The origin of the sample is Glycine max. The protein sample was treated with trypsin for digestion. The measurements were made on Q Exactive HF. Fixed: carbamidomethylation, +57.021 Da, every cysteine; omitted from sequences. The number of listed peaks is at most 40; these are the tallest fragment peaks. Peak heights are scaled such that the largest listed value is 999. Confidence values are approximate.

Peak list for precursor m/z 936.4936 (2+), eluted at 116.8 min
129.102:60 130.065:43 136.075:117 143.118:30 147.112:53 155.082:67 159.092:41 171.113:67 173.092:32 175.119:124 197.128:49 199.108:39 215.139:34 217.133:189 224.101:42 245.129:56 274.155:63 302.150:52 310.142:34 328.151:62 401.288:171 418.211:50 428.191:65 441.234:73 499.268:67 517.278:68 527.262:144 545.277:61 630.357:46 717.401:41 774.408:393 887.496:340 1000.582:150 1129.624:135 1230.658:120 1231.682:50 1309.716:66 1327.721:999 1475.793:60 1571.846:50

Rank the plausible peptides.
- VGSGPFPTEILGSGGDLLR	0.99

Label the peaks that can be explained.
129.102 [a2]; 143.118 [internal LG-28]; 155.082 [internal GP]; 171.113 [internal LG]; 175.119 [y1]; 199.108 [internal PT]; 217.133 [internal PF-28]; 245.129 [internal PF]; 302.150 [internal GPF]; 310.142 [internal PTE-18]; 328.151 [internal PTE]; 401.288 [y3]; 441.234 [internal PTEI]; 517.278 [a6]; 527.262 [b6-18]; 545.277 [b6]; 630.357 [y6]; 717.401 [y7]; 774.408 [y8]; 887.496 [y9]; 1000.582 [y10]; 1129.624 [y11]; 1230.658 [y12]; 1309.716 [y13-18]; 1327.721 [y13]; 1571.846 [y15]

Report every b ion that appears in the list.
b6.